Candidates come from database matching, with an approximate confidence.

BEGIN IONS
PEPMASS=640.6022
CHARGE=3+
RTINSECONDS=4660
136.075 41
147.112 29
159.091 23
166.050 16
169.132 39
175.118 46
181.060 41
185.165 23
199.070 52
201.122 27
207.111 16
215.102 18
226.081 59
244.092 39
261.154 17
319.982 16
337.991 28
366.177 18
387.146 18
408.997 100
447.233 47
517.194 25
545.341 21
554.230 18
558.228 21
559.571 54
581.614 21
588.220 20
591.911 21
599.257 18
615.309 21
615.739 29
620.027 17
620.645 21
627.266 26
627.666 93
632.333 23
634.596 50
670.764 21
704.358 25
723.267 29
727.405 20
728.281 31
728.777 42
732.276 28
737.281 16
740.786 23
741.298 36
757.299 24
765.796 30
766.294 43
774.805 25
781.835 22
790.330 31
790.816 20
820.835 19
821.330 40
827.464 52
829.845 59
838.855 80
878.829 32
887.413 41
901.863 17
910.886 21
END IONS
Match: ENPVASHEMPLDDWNK and a calcium ion in place of two protons (+37.947 Da), position not fixed by the fragments (about even)
Interpreted peaks: y1 (147.11), imm. W (159.09), b2-H2O (226.08), b2 (244.09), y2 (261.15), y3 (447.23), b9²⁺ (517.19), y14³⁺ (559.57), precursor-H2O³⁺ (634.60), b12-H2O²⁺ (670.76), b13-H2O²⁺ (728.28), b13-NH3²⁺ (728.78), y12-NH3²⁺ (732.28), b13²⁺ (737.28), y12²⁺ (740.79), y13²⁺ (790.33), b14-H2O²⁺ (821.33), y14-H2O²⁺ (829.85), y14²⁺ (838.86), b15-NH3²⁺ (878.83), y7 (887.41)

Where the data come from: Origin (species): Bacillus atrophaeus ATCC 9372. The protease here was trypsin. Instrument used: Q Exactive HF.